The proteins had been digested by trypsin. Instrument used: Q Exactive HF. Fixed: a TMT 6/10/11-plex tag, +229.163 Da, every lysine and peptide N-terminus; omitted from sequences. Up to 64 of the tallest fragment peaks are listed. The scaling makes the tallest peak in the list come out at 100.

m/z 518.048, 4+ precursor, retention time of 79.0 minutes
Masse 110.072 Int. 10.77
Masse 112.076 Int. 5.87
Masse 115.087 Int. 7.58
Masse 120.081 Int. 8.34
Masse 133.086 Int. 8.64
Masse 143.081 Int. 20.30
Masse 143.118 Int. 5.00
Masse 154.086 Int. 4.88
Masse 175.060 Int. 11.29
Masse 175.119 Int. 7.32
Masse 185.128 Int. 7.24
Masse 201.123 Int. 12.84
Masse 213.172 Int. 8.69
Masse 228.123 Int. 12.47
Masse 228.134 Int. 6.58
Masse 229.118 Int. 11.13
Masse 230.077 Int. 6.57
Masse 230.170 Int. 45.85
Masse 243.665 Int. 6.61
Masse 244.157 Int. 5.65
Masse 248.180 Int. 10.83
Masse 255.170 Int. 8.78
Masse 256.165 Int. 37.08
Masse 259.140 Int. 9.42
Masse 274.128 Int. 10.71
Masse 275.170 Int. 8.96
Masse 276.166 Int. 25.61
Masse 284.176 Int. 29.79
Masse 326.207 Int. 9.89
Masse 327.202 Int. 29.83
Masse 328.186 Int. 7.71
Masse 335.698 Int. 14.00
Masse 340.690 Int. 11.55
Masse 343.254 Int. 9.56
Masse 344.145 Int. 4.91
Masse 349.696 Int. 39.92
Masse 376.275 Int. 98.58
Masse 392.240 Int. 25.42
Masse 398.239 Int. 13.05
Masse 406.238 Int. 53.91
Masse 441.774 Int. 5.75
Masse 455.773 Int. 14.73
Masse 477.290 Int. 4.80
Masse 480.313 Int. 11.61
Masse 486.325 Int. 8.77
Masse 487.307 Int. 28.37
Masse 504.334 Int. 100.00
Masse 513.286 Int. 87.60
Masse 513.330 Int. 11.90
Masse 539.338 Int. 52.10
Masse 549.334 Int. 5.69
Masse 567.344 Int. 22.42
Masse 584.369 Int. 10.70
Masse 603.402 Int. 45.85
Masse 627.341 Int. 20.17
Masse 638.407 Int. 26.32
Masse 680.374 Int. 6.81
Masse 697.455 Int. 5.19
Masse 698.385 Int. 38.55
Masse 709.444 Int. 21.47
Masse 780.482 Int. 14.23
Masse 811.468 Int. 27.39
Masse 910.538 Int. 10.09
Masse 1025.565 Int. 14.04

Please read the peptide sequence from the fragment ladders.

A precursor at m/z 518.048 with charge 4+ means a neutral mass of 2068.163 Da.

Series: y; read from: C-terminus; start: water plus a proton (19.018):
y1 376.275: +357.257 = K(+229.16)
y2 504.334: +128.059 = Q
y3 603.402: +99.068 = V
From the final y ion to the full peptide (MH+): 1465.77 = a gap that this step does not resolve

b ions read from the N-terminal end; the starting point is a proton (1.007):
b1 343.254: +342.247 = L/I with the terminal +229.16
b2 480.313: +137.059 = H
b3 567.344: +87.031 = S
b4 698.385: +131.041 = M
b5 811.468: +113.083 = L/I
b6 910.538: +99.070 = V
b7 1025.565: +115.027 = D

The complement of y 603.402 lies 441.21 from b 1025.565: a gap that this step does not resolve

These steps get as far as LHSMLVD<441.21>VQK, leaving the gaps open. L is written for L/I.

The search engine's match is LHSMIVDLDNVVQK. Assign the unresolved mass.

LDNV weighs 441.222, for the gap of 441.21.
The peptide's calculated mass is 2068.176 Da.

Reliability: secure
Assignments: 110.072 = Imm-H, 201.123 = internal DL-CO, 228.134 = internal VQ, 229.118 = internal DL, 230.077 = internal DN, 230.170 = intact tag, 244.157 = y2-NH3++, 275.170 = b3-H2O++, 284.176 = b3++, 327.202 = internal VVQ, 328.186 = internal IVD, 340.690 = b4-H2O++, 343.254 = b1, 344.145 = internal DLD, 349.696 = b4++, 376.275 = y1, 406.238 = b5++, 455.773 = b6++, 480.313 = b2, 486.325 = y2-H2O, 487.307 = y2-NH3, 504.334 = y2, 513.286 = b7++, 549.334 = b3-H2O, 567.344 = b3, 603.402 = y3, 627.341 = b9++, 680.374 = b4-H2O, 698.385 = b4, 811.468 = b5, 910.538 = b6, 1025.565 = b7